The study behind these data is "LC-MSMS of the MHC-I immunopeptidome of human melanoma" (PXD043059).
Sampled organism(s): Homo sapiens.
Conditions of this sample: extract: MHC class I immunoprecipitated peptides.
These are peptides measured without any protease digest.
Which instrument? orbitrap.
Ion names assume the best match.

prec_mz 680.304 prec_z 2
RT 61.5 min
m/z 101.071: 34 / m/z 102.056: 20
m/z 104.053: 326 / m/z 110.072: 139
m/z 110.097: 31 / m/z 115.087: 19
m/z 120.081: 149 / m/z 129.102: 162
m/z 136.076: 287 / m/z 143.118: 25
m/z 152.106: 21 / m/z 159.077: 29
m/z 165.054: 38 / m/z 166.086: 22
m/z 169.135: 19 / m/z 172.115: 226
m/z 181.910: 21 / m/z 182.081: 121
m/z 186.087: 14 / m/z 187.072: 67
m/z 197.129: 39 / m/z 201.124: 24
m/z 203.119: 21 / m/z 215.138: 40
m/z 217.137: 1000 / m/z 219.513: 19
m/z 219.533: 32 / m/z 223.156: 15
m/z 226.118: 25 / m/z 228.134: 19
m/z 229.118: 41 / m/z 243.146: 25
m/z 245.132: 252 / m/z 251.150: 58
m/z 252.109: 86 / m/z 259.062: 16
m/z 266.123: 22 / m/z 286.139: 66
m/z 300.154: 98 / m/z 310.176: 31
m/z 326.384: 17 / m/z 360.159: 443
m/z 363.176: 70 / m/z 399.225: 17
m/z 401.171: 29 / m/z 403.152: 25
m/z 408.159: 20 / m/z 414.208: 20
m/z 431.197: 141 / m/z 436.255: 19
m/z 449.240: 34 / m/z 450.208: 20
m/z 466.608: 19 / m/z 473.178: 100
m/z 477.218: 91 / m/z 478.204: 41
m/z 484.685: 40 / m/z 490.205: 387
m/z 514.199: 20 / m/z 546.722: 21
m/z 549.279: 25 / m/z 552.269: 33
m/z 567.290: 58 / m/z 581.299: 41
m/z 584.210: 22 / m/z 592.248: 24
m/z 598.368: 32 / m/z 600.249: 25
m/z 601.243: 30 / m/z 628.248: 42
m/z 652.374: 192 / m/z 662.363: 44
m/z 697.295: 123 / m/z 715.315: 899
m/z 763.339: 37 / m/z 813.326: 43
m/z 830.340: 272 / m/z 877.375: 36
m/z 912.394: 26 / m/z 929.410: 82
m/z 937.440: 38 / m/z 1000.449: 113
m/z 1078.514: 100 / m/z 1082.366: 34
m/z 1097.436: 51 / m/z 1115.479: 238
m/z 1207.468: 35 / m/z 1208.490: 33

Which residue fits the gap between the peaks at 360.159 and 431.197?
The two peaks differ by 71.038; this matches alanine (A), residue mass 71.037.

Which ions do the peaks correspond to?
y(1) +Y at 182.081 | y(4) +HNG at 490.205 | y(6) +PQ at 715.315 | y(7) +D at 830.340 | y(8) +V at 929.410 | y(9) +A at 1000.449 | y(10) +D at 1115.479 | b(2) +ML at 245.132 | b(3) +D at 360.159 | b(4) +A at 431.197 | y(4)-NH3 at 473.178 | y(5)-NH3 at 601.243 | a(2) at 217.137 | internal-DA-CO at 159.077 | internal-DA at 187.072 | internal-LD-CO at 201.124 | internal-PQ at 226.118 | internal-LD at 229.118 | internal-HN at 252.109 | internal-QH at 266.123 | internal-DAV at 286.139 | internal-LDA at 300.154 | internal-PQH at 363.176 | internal-LDAV at 399.225 | internal-PQHN at 477.218 | internal-DPQH at 478.204 | imm. Q at 101.071 | imm. M at 104.053 | imm. H at 110.072 | imm. Y at 136.076

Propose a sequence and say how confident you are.
MLDAVDPQHNGY
Posterior probability: 99%

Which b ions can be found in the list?
b2, b3 and b4.

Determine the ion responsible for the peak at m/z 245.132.
At m/z 245.132 the ion is b(2), which denotes the first 2 residues (ML), charge 1+.

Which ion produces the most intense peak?
The annotation at m/z 217.137 is a(2), which stands for the first 2 residues (ML), charge 1+, minus CO.